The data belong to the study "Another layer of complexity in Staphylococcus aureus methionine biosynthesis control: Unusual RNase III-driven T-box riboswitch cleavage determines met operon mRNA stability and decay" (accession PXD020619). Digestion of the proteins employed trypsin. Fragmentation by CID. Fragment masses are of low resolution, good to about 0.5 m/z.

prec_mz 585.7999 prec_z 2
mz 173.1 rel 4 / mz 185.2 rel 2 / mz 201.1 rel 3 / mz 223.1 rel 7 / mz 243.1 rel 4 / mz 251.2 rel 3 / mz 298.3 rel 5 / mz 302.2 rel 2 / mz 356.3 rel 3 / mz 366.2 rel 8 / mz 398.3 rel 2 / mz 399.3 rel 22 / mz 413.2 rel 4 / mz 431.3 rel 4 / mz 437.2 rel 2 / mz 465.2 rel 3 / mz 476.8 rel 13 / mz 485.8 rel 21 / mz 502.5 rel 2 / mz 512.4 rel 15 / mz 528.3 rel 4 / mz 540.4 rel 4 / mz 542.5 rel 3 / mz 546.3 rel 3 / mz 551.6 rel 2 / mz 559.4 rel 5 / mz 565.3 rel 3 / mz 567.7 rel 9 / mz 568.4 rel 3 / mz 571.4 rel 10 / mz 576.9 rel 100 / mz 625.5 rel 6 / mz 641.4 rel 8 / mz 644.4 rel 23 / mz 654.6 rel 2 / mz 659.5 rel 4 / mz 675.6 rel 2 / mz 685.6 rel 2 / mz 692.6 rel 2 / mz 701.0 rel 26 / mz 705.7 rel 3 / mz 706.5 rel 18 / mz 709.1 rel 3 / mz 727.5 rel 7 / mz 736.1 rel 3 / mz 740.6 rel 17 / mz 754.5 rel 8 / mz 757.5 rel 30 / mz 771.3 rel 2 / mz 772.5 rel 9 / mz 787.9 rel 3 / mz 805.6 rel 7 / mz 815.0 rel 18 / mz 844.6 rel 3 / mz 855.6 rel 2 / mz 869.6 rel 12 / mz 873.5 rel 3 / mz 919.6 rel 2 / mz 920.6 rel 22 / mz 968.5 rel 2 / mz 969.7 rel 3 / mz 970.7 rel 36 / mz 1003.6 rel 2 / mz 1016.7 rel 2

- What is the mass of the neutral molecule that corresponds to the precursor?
  The expression (m/z − 1.00728) × 2 evaluates to 1169.585 Da.

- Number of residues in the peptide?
  Residue count: 9.

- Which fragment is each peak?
  y(3) at 431.3; y(4) at 559.4; y(5) at 706.5; y(6) at 805.6; y(7) at 920.6; b(2) at 251.2; b(3) at 366.2; b(4) at 465.2; b(6) at 740.6; b(8) at 1016.7; p-H2O++ at 576.9

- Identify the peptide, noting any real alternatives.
  #1 SYDVFQYLK[Label:13C(6)15N(2)] - very strong

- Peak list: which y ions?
  y3, y4, y5, y6 and y7.

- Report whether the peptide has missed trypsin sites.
  Zero.

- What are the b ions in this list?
  b2, b3, b4, b6 and b8.

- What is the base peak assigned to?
  The m/z 576.9 peak is p-H2O++, meaning the whole peptide after loss of water.